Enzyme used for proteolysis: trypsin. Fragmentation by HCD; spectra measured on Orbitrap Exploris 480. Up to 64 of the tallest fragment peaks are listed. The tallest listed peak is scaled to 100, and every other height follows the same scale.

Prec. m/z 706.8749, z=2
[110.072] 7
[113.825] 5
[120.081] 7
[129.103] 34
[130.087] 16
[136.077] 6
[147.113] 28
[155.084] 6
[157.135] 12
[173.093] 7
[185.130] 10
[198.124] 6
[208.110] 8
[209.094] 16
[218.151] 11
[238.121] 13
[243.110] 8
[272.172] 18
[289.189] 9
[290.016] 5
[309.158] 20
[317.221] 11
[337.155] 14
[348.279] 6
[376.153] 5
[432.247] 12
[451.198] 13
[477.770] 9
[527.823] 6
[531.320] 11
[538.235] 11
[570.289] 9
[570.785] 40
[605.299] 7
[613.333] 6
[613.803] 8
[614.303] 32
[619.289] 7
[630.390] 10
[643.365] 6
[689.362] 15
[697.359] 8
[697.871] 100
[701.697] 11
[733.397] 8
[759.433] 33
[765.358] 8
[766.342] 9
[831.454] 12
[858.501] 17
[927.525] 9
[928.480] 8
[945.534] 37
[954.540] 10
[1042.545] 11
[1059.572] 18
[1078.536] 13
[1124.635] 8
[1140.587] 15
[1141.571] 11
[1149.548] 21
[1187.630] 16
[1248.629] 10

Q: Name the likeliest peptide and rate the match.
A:
1) QPGANSVEVVDAVK (confidence 0.99)

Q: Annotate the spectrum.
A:
y_1-H2O 129.103
y_1-NH3 130.087
y_1 147.113
internal PG 155.084
a_2 198.124
b_2-H2O 208.110
b_2-NH3 209.094
internal GAN 243.110
y_3 317.221
b_4-NH3 337.155
y_4 432.247
b_5-NH3 451.198
y_5 531.320
b_6-NH3 538.235
y_6 630.390
p-H2O++ 697.871
y_7 759.433
b_8-H2O 765.358
b_8-NH3 766.342
y_8 858.501
y_9-H2O 927.525
y_9 945.534
y_10-NH3 1042.545
y_10 1059.572
b_11-H2O 1078.536
b_12-H2O 1149.548
y_12 1187.630
b_13-H2O 1248.629

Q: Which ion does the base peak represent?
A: That peak, m/z 697.871, is p-H2O++: the whole peptide after loss of water.